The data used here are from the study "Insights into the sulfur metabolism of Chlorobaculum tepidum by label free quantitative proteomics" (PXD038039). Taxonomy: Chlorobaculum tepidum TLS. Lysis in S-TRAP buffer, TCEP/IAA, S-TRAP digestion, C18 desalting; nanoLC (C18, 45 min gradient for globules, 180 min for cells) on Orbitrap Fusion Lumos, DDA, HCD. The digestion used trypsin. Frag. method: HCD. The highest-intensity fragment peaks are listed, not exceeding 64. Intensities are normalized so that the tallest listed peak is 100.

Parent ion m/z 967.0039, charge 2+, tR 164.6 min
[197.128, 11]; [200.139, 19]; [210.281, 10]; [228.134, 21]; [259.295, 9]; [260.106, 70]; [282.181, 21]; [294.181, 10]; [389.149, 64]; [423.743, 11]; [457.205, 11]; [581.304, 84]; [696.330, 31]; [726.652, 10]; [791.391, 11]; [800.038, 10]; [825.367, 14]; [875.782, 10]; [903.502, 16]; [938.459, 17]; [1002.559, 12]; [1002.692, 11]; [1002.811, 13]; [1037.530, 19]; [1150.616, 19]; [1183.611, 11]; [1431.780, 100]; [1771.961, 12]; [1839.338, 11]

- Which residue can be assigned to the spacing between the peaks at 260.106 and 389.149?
  The residue matching the gap of 129.043 is glutamate (E), residue mass 129.043.

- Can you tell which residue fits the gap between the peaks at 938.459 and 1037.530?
  The spacing comes out at 99.071. That corresponds to valine (V), residue mass 99.068.

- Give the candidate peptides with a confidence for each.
  MQEIPAILVLEN[+0.9840]GSVYR (secure, 99%)

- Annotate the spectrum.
  260.106 b2
282.181 int IPA
389.149 b3
581.304 y5
696.330 y6
825.367 y7
938.459 y8
1037.530 y9
1150.616 y10
1431.780 y13

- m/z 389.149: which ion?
  Ion b3 is the peak at m/z 389.149: the first 3 residues (MQE), charge 1+.

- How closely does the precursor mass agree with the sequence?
  Expected m/z 967.0086; deviation -4.9 ppm.

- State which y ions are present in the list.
  y5, y6, y7, y8, y9, y10 and y13.